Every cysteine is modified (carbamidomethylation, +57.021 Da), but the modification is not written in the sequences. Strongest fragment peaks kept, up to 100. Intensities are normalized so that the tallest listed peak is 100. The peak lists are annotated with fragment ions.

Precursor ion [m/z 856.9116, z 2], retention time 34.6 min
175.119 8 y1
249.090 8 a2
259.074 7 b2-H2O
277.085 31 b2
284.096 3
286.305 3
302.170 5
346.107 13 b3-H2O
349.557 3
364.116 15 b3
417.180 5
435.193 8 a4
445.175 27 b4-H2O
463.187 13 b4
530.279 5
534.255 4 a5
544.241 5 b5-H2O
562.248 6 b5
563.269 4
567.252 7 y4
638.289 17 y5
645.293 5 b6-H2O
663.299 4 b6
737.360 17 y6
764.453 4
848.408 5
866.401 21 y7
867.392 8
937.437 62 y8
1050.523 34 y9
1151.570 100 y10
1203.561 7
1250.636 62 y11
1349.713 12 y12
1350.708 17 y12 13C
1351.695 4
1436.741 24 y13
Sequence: M(ox)ESVVTIAEVANYDR (confidence 0.99)
Modified residues: oxidation on M1
Matched intensity: 90%
Bond coverage: 11 of 14
From protein: ADP-dependent (S)-NAD(P)H-hydrate dehydratase (nnr, A0A0D8FWW0)
Position in protein: 1-15
Taxon: Ferrimicrobium acidiphilum
Precursor neutral mass: 1711.809 Da
Order taken from the database: M1-E2, N12-D14

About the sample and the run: Source species: Ferrimicrobium acidiphilum DSM 19497. Sample details: strain: DSM 19497; material: cells. The protein sample was treated with trypsin for digestion. Instrument: Orbitrap Fusion (fragmentation by HCD).